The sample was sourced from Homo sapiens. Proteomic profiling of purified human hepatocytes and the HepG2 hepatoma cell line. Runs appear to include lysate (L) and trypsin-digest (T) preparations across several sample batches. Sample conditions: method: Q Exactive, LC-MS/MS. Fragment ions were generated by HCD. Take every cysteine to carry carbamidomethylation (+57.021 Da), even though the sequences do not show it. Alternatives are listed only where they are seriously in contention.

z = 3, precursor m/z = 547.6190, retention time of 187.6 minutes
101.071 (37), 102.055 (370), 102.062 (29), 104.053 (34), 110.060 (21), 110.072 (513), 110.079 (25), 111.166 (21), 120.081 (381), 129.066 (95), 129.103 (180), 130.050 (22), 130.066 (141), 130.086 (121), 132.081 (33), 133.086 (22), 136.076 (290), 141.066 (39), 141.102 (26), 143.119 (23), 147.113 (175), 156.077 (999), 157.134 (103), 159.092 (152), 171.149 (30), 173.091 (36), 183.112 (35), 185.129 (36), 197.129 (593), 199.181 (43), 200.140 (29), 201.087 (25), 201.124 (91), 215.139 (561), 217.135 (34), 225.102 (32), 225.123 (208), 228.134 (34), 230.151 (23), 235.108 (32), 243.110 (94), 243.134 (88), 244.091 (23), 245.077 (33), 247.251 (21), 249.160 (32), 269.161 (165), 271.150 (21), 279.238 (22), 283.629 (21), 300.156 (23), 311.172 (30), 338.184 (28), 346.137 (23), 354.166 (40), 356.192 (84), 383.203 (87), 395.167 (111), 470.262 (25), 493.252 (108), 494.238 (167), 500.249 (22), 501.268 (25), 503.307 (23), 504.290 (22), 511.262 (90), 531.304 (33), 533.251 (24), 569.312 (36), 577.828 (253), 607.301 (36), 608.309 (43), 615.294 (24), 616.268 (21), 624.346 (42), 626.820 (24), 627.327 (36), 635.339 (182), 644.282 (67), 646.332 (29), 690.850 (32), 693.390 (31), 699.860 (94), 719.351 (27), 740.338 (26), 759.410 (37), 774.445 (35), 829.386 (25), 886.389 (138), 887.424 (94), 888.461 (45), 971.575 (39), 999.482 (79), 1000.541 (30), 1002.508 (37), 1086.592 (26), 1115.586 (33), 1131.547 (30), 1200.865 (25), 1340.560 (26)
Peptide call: ELEN[Deamidated]FRNLLQNIH (prob. 98%)
PTMs: deamidation on N4; Elemental formula: C72H113N21O23; Monoisotopic mass: 1639.8318 Da; Share of listed intensity explained: 56%; Protein match: ERO1-like protein alpha (ERO1A, Q96HE7); Position in protein: 456-468; Order taken from the database: E1-L2, R6-L8
Assignments: Imm-Q = 101.071, a1 = 102.055, Imm-H = 110.072, Imm-F = 120.081, y1 = 156.077, internal-NL-CO = 200.140, a2 = 215.139, b2-H2O = 225.123, internal-NL = 228.134, internal-QN = 243.110, b2 = 243.134, internal-EN[Deamidated] = 245.077, y2 = 269.161, internal-RN = 271.150, b3-H2O = 354.166, internal-LQN = 356.192, y3 = 383.203, y4-H2O = 493.252, y4-NH3 = 494.238, b8-H2O²⁺ = 500.249, y8²⁺ = 504.290, y4 = 511.262, internal-FRNL = 531.304, internal-N[Deamidated]FRN = 533.251, y9-NH3²⁺ = 569.312, y9²⁺ = 577.828, y5 = 624.346, y10-NH3²⁺ = 626.820, y10-NH3²⁺ 13C = 627.327, y10²⁺ = 635.339, y11-H2O²⁺ = 690.850, y11²⁺ = 699.860, b8-H2O = 999.482